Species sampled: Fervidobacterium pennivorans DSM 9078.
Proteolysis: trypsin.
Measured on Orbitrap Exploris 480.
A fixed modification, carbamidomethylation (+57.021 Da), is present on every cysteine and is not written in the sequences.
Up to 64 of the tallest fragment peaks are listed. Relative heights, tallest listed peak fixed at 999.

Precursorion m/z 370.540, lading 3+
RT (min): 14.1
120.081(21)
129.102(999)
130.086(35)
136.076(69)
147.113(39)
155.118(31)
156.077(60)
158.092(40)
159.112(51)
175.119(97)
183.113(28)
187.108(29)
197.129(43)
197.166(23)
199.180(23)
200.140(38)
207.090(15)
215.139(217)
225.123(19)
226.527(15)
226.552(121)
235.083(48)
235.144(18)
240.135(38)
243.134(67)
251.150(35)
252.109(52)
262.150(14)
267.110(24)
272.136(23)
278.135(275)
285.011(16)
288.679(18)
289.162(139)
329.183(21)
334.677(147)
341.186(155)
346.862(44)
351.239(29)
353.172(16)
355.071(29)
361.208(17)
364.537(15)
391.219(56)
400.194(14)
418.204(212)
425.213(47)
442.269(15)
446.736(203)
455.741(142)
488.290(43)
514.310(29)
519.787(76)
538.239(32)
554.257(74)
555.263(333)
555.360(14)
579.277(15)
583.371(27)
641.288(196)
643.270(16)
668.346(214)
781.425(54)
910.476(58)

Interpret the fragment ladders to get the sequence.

The precursor, m/z 370.540 with charge state 3+, has neutral mass 1108.598 Da.

y series, reading in from the C-terminus, initial value water plus a proton (19.018):
y1 175.119: +156.101 = R
y2 289.162: +114.043 = N
y3 418.204: +129.042 = E
y4 555.263: +137.059 = H
y5 668.346: +113.083 = L/I
y6 781.425: +113.079 = L/I
y7 910.476: +129.051 = E
From the last y ion to the intact peptide (MH+): 199.13 = possibly A + K

b series, read from the N-terminus, beginning at a proton (1.007):
b2 200.140: +199.133 = possibly A + K
b3 329.183: +129.043 = E
b4 442.269: +113.086 = L/I

Sequence with mass gaps: [199.133 Da]ELLHENR. L is written for L/I.

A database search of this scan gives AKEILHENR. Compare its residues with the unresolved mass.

The gap of 199.133 is AK, calculated 199.132.
Total: 1108.599 Da calculated, 1108.598 Da from the precursor.

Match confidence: high, 99%
Labelled peaks: y1 at 175.119, y2 at 289.162, y3 at 418.204, y4 at 555.263, y4++ at 278.135, y5 at 668.346, y5++ at 334.677, y6 at 781.425, y6++ at 391.219, y7 at 910.476, y7++ at 455.741, y8++ at 519.787, y8+++ at 346.862, b2 at 200.140, b3 at 329.183, b4 at 442.269, y1-NH3 at 158.092, y2-NH3 at 272.136, y3-H2O at 400.194, y4-NH3 at 538.239, y7-H2O++ at 446.736, b2-NH3 at 183.113, p-H2O+++ at 364.537, EI-CO internal at 215.139, EI-H2O internal at 225.123, EI internal at 243.134, LH internal at 251.150, HE internal at 267.110